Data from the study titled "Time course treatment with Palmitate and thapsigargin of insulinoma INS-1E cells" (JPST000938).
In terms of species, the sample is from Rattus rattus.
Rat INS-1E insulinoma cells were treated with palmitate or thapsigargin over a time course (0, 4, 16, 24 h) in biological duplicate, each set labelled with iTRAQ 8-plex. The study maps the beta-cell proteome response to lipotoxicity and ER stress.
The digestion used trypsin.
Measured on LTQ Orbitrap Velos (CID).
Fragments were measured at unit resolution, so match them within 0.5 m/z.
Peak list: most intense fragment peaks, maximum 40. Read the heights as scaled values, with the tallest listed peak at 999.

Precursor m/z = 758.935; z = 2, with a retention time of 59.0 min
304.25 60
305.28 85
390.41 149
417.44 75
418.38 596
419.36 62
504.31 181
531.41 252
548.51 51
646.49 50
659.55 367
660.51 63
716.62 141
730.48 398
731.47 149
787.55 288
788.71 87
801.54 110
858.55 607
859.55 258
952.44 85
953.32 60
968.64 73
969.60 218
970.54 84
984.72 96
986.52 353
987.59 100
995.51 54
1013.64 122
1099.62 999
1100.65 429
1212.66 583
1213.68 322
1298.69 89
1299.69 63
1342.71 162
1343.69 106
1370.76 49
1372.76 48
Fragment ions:
y4 504.31
y6 +PE 730.48
y7 +A 801.54
y8 +G 858.55
y9 +Q 986.52
y10 +L 1099.62
b1 +(itraq8)-I 418.38
b2 +L 531.41
b3 +Q 659.55
b4 +G 716.62
b5 +A 787.55
b7 +PE 1013.64
b10 +TLD 1342.71
y9-H2O 968.64
y9-NH3 969.60
b7-H2O 995.51
a1 390.41
b1 isotope 419.36
b3 isotope 660.51
y6 isotope 731.47
b5 isotope 788.71
y8 isotope 859.55
y9-NH3 isotope 970.54
y9 isotope 987.59
y10 isotope 1100.65
b10 isotope 1343.69
Candidate sequences:
* (itraq8)-ILQGAPETLDR, very strong
Modified residues: an iTRAQ 8-plex tag on the N-terminus
Chemical formula: C59[13C]7H113N18[15N]O21
Share of listed intensity explained: 79%
Bond coverage: 7 of 10
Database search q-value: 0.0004
Precursor neutral mass: 1515.855 Da